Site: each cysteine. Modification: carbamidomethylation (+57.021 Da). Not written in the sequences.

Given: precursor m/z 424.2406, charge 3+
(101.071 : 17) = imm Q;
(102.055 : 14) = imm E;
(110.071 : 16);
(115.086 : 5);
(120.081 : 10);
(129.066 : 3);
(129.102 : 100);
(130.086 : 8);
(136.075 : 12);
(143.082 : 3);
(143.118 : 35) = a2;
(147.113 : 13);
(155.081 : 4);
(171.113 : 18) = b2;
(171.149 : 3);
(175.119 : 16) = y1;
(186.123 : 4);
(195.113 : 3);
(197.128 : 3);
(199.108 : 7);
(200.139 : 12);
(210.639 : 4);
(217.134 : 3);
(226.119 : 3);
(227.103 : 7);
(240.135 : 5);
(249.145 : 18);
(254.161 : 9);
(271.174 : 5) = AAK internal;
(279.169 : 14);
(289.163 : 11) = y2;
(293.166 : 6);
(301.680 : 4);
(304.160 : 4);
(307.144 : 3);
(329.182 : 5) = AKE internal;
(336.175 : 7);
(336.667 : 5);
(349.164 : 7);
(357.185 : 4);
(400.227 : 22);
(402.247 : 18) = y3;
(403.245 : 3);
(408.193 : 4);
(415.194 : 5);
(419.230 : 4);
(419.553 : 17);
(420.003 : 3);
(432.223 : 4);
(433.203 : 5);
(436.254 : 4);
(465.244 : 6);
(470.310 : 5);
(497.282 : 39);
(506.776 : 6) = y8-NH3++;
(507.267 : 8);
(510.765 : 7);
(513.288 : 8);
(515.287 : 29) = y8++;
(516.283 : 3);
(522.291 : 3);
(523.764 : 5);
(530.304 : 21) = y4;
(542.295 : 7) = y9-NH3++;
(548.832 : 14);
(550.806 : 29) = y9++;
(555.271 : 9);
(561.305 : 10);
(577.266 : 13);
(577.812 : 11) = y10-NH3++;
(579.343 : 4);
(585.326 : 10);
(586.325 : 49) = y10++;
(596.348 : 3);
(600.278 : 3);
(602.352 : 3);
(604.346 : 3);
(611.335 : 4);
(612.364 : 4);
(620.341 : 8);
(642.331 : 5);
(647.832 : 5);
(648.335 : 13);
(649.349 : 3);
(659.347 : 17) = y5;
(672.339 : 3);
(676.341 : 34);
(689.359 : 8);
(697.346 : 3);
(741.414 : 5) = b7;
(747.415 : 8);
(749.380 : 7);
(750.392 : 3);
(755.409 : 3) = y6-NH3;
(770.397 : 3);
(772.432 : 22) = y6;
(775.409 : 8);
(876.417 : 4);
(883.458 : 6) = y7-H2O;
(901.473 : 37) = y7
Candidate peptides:
#1 VAAKELEQLNR: almost certain
Formula: C54H95N17O18
Monoisotopic mass: 1269.7041 Da
Intensity explained: 37%
Bond coverage: 10 of 10
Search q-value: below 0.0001
Neutral mass: 1269.700 Da
Stretches of unproven order: none

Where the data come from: Sample details: material: tempeh; extract: SDS lysate, S-Trap tryptic peptides. Proteins were cut into peptides with trypsin. Acquired on Orbitrap Exploris 480 with HCD.